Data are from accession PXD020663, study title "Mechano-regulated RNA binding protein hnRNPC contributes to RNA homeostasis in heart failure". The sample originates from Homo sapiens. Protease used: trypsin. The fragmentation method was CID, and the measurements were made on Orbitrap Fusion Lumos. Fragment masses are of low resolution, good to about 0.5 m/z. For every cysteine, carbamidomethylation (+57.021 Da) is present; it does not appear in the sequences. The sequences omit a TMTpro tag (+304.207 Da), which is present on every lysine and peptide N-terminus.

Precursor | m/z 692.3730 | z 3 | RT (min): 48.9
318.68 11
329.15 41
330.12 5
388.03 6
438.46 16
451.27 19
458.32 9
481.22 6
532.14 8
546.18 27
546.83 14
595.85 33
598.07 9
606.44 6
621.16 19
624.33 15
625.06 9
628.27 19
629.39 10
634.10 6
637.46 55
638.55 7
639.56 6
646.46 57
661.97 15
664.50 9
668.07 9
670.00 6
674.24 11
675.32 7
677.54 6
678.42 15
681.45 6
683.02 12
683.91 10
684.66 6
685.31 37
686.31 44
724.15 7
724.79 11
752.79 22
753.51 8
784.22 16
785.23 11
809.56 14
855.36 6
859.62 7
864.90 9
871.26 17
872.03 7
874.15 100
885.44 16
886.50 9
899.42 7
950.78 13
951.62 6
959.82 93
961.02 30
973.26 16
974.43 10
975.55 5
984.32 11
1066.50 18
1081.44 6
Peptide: VRGEESEVTVGGLEPGR
Chance of being right: 99%
Mods: only the fixed ones | Chemical formula: C81[13C]7H148N24[15N]2O31 | Error: -0.4 ppm | Matched intensity: 48% | Bonds covered: 9 of 16 | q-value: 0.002 | Taxon: Homo sapiens | Measured neutral mass: 2074.097 Da | Residues the ladder does not order: V1-E5, S6-E7, P15-R17
Fragment ions: 329.15 y3, 438.46 b5 2+, 458.32 y4, 546.18 b7 2+, 595.85 b8 2+, 628.27 y6, 629.39 y6 13C, 637.46 b9-H2O 2+, 646.46 b9 2+, 685.31 y7, 686.31 precursor-H2O 3+, 752.79 b12 2+, 809.56 b13 2+, 864.90 b14-H2O 2+, 874.15 b14 2+, 885.44 y9, 886.50 y9 13C